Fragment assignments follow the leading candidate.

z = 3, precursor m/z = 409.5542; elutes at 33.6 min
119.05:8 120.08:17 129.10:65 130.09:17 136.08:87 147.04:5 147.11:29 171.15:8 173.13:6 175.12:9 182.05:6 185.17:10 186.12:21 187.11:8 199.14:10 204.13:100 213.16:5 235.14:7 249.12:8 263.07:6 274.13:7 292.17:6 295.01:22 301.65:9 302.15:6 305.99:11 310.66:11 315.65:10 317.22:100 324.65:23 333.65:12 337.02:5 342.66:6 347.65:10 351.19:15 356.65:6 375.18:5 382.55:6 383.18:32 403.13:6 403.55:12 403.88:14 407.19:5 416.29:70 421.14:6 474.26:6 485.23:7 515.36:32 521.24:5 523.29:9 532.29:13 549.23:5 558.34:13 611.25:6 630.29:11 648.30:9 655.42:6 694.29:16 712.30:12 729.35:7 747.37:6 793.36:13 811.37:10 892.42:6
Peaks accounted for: {"y1": 147.11, "y2": 204.13, "y3": 317.22, "y4": 416.29, "y5": 515.36, "y10^2+": 532.29, "b2": 292.17, "b3": 407.19, "b5": 611.25, "b6": 712.30, "b6^2+": 356.65, "b7": 811.37, "y1-H2O": 129.10, "y1-NH3": 130.09, "y2-H2O": 186.12, "y2-NH3": 187.11, "y7-H2O": 655.42, "y10-H2O^2+": 523.29, "b6-CH4SO": 648.30, "b6-H2O": 694.29, "b6-H2O^2+": 347.65, "b7-CH4SO": 747.37, "b7-H2O": 793.36, "b8-H2O": 892.42, "parent-H2O^3+": 403.55, "internal-VV-CO": 171.15, "internal-VL-CO": 185.17, "internal-VV": 199.14, "internal-VL": 213.16, "internal-DM[Oxidation]": 263.07, "internal-DM[Oxidation]GT": 421.14, "imm. Y": 136.08, "parent-H2O^3+ 13C": 403.88}
Proposed sequence: YKDM[Oxidation]GTVVLGK, 99%
Modified residues: oxidation on M4
Elemental formula: C54H91N13O17S
Mass error: +2.5 ppm
Intensity explained: 71%
Backbone bonds with an ion: 9 of 10

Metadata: The biological material was derived from Homo sapiens. Digestion was done with trypsin. Fragmented by HCD.